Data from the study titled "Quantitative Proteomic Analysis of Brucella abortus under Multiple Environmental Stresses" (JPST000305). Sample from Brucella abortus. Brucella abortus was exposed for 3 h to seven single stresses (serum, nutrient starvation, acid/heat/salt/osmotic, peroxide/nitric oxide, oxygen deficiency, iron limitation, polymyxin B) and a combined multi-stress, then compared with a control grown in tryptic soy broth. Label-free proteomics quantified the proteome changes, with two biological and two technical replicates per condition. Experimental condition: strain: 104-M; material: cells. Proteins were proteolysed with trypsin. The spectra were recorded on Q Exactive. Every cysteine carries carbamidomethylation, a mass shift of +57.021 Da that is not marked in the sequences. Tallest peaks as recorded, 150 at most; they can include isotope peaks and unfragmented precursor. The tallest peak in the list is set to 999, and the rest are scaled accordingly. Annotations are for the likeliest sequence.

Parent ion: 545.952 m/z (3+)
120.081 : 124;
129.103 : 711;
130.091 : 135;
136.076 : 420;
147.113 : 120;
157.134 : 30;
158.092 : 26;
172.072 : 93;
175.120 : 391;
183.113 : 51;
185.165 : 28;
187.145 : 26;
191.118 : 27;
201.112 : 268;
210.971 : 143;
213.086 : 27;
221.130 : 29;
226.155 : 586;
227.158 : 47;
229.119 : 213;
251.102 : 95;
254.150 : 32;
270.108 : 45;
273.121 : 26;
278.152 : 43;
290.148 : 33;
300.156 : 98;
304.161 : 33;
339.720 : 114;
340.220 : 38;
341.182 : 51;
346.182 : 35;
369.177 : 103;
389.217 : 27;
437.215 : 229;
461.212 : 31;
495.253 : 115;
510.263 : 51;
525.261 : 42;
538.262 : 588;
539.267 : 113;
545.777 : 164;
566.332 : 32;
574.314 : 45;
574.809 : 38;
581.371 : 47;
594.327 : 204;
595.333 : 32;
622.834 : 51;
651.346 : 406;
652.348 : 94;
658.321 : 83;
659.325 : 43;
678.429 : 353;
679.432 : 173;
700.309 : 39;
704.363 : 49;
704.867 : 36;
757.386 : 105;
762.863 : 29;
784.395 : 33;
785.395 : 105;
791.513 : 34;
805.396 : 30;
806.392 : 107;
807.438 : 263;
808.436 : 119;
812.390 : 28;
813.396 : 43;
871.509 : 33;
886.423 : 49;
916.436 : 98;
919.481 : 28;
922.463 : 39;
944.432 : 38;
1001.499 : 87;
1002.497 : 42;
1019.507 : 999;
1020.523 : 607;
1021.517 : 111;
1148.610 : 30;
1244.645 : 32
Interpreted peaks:
- y1 +R, 175.120
- y2 +D, 290.148
- y3 +F, 437.215
- y4 +T, 538.262
- y5 +L, 651.346
- y7 +GV, 807.438
- y8 +D, 922.463
- y9 +P, 1019.507
- y9²⁺, 510.263
- y10²⁺ +K, 574.314
- y11²⁺ +P, 622.834
- y12²⁺ +Y, 704.363
- b2 +ID, 229.119
- b8, 886.423
- y1-NH3, 158.092
- y2-NH3, 273.121
- y9-H2O, 1001.499
- b7-NH3, 812.390
- int PD, 213.086
- int PK, 226.155
- int PDG, 270.108
- int KPD, 341.182
- int PDGV, 369.177
- int YPK, 389.217
- int PKPDG, 495.253
- int PKPDGV, 594.327
- immonium F, 120.081
- immonium Y, 136.076
- int PK+i, 227.158
- y4+i, 539.267
- int PKPDGV+i, 595.333
- y5+i, 652.348
- y12²⁺+i, 704.867
- y7+i, 808.436
- y9-H2O+i, 1002.497
Suggested sequence: IDYPKPDGVLTFDR
ID confidence: 99%
Mods: none; Share of listed intensity explained: 55%; Bonds covered: 12 of 13; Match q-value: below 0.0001; Protein: Electron transfer flavoprotein-ubiquinone oxidoreductase (BruAb1_0640, Q57EB9); Residues: 444-457; Observed mass: 1634.834 Da